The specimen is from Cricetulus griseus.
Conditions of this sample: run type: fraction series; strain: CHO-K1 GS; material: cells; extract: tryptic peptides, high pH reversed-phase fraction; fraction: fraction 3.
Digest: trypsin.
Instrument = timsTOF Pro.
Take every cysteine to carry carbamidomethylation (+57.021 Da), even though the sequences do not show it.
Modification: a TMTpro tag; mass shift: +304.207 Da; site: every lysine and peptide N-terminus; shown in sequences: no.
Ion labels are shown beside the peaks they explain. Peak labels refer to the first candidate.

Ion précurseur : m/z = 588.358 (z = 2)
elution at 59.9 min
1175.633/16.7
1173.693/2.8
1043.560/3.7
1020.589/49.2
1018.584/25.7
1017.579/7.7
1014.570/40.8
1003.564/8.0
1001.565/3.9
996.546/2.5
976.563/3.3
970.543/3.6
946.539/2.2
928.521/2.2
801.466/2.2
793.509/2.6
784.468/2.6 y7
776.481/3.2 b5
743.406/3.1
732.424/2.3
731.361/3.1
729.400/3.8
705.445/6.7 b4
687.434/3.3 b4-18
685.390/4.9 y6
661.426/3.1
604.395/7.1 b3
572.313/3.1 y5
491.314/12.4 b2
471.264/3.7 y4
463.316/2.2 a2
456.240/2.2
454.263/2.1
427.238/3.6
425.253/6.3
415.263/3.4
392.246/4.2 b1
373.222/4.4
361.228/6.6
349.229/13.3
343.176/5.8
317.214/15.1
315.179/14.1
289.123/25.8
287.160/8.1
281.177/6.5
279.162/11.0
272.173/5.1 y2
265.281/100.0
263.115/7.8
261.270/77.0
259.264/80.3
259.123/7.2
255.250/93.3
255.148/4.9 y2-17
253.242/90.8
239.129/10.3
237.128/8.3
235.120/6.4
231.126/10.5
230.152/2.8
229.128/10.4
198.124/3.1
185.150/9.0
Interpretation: SVLTAQPR [0.85]
PTMs: only the fixed ones | Molecular formula: C45[13C]7H91N13[15N]2O15 | Intensity explained: 7% | Backbone bonds with an ion: 6 of 7 | Observed mass: 1174.701 Da